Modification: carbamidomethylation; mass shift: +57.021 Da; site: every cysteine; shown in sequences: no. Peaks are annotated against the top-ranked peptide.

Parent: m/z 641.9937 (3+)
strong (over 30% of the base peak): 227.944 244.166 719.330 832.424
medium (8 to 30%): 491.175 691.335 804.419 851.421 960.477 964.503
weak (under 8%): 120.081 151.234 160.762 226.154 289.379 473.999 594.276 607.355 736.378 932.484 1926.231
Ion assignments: 244.166 [y(2)], 607.355 [y(5)], 736.378 [y(6)], 851.421 [y(7)], 964.503 [y(8)], 719.330 [b(6)], 832.424 [b(7)], 960.477 [b(8)], 226.154 [y(2)-H2O], 691.335 [a(6)], 804.419 [a(7)], 932.484 [a(8)], 120.081 [imm F]
Putative peptide: RPCFSALQLDETYVPK (90%)
Modified residues: only the fixed ones
Molecular formula: C86H134N22O26S
Theoretical neutral mass: 1922.9560 Da
Mass error: +1.7 ppm
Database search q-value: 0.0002
Neutral mass: 1922.959 Da
Order not fixed by the main ion series: R1-A6, T12-V14, P15-K16

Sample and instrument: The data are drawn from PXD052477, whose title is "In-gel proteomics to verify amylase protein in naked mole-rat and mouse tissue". The study covers Mus musculus and Heterocephalus glaber. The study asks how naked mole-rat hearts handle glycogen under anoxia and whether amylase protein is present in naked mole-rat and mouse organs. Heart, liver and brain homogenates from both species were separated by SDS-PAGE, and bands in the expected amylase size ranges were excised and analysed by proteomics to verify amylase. Conditions of this sample: extract: in-gel tryptic digest. Cleavage enzyme: trypsin. Fragment spectra were generated by HCD and measured on Orbitrap Exploris 480.